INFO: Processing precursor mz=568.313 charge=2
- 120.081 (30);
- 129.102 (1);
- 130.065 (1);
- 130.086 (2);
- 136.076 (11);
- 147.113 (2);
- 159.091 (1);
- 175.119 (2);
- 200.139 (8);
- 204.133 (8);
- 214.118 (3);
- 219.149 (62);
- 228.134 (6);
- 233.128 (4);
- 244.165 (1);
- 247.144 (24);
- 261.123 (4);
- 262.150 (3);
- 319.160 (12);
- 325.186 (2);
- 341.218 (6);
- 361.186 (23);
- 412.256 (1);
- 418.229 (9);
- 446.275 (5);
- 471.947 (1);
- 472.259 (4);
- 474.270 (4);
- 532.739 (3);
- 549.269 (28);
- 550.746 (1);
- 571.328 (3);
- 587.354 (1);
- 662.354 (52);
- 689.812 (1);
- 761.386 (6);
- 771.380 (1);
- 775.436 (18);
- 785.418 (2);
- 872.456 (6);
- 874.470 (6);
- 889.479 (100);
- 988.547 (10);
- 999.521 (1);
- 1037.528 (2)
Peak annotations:
147.113 → y1
204.133 → y2
319.160 → y3
418.229 → y4
549.269 → y5
662.354 → y6
775.436 → y7
889.479 → y8
988.547 → y9
247.144 → b2
361.186 → b3
474.270 → b4
587.354 → b5
129.102 → y1-H2O
130.086 → y1-NH3
872.456 → y8-NH3
219.149 → a2
446.275 → a4
200.139 → NI-CO internal
214.118 → VN internal
228.134 → NI internal
341.218 → NIL internal
472.259 → NILM internal
120.081 → imm. F
ID: FVNILMVDGK (0.99)
Intensity explained: 88%
Stretches of unproven order: none

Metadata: The protease used was trypsin. Data were collected on Orbitrap Fusion Lumos. Fragments with a clear isotope pattern were recalculated as singly charged ions.